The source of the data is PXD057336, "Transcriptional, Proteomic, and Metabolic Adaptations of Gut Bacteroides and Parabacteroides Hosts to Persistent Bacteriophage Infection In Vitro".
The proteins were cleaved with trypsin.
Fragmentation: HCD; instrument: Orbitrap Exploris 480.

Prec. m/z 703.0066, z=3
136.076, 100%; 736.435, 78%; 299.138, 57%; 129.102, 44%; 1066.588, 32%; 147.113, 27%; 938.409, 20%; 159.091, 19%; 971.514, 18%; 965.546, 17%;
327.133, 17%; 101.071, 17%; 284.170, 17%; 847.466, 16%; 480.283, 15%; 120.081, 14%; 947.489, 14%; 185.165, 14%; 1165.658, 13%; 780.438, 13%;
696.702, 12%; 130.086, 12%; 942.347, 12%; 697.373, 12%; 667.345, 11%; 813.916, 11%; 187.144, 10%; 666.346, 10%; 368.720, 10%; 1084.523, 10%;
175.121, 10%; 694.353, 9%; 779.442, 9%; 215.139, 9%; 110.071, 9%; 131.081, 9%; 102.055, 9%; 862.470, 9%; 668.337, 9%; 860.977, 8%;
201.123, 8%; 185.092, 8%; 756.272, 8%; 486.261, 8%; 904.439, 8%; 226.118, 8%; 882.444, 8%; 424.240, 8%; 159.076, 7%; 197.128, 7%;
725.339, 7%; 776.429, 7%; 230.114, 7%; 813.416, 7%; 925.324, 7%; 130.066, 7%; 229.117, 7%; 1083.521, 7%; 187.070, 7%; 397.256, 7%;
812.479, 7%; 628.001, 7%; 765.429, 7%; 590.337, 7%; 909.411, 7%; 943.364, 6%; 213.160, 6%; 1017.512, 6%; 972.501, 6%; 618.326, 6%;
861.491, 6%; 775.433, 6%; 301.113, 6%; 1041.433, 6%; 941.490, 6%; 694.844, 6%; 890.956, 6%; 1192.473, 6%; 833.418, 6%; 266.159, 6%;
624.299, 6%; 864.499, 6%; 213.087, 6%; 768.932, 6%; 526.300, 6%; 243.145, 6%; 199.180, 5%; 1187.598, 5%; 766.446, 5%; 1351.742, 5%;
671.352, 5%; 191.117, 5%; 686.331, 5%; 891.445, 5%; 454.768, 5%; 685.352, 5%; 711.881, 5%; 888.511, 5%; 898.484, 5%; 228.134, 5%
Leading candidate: YYENGEWVTTQPLEIHK
Confidence: confident
Modifications: none
Explained intensity: 54%
Backbone bonds with an ion: 11 of 16
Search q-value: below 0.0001
Precursor neutral mass: 2105.998 Da
Marked peaks:
  136.076 Y immonium
  736.435 y6
  299.138 a2
  129.102 y1-H2O
  1066.588 y9
  147.113 y1
  159.091 W immonium
  965.546 y8
  327.133 b2
  101.071 Q immonium
  284.170 y2
  847.466 y7-NH3
  1165.658 y10
  130.086 y1-NH3
  942.347 b7
  368.720 y6 2+
  110.071 H immonium
  102.055 E immonium
  201.123 internal VT
  756.272 b6
  226.118 internal QP
  882.444 y15-NH3 2+
  424.240 y7-NH3 2+
  159.076 internal GE-CO
  230.114 internal TQ
  925.324 b7-NH3
  187.070 internal GE
  397.256 y3
  301.113 internal ENG
  1041.433 b8
  890.956 y15 2+
  266.159 y2-H2O
  864.499 y7
  526.300 y4
  1351.742 y11